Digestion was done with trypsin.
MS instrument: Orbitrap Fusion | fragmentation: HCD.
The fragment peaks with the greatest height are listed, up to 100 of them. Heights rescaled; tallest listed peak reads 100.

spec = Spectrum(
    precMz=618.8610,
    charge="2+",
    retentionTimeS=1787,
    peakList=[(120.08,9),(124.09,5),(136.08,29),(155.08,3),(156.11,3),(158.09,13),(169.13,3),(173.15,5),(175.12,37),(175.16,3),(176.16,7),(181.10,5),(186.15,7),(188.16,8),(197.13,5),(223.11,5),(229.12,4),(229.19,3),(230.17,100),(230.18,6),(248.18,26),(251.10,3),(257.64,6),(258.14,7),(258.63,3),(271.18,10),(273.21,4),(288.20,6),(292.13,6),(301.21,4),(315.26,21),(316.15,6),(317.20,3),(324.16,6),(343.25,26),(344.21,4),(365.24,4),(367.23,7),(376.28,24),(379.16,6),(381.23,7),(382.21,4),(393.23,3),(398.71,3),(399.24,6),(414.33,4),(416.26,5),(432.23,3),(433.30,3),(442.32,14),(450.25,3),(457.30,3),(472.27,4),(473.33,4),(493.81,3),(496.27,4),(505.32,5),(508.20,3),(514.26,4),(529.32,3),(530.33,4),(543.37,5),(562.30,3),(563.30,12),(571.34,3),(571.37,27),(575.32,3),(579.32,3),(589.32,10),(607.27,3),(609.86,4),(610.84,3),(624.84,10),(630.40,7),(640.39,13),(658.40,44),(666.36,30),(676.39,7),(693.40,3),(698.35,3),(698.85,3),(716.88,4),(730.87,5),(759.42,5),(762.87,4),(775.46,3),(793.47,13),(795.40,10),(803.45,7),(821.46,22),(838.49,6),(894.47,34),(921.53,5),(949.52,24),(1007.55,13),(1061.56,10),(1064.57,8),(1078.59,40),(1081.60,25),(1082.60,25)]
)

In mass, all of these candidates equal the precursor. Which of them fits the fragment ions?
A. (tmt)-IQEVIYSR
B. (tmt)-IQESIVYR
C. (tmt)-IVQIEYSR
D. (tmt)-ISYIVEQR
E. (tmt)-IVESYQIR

Which one? E, (tmt)-IVESYQIR.

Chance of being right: 0.99
Fragment annotation: {"immonium Y": 136.08, "y1-NH3": 158.09, "y1": 175.12, "internal-SY-CO": 223.11, "internal-VE": 229.12, "intact tag": 230.17, "internal-SY": 251.10, "y2-NH3": 271.18, "y2": 288.20, "internal-YQ": 292.13, "a1": 315.26, "internal-VES": 316.15, "b1": 343.25, "internal-SYQ": 379.16, "y3-NH3": 399.24, "a2": 414.33, "y3": 416.26, "b2": 442.32, "internal-ESYQ": 508.20, "a3": 543.37, "y4-NH3": 562.30, "b3": 571.37, "y4": 579.32, "precursor-H2O 2+": 609.86, "a4": 630.40, "b4-H2O": 640.39, "b4": 658.40, "y5": 666.36, "a5": 793.47, "y6": 795.40, "b5-H2O": 803.45, "b5": 821.46, "y7": 894.47, "a6": 921.53, "b6": 949.52}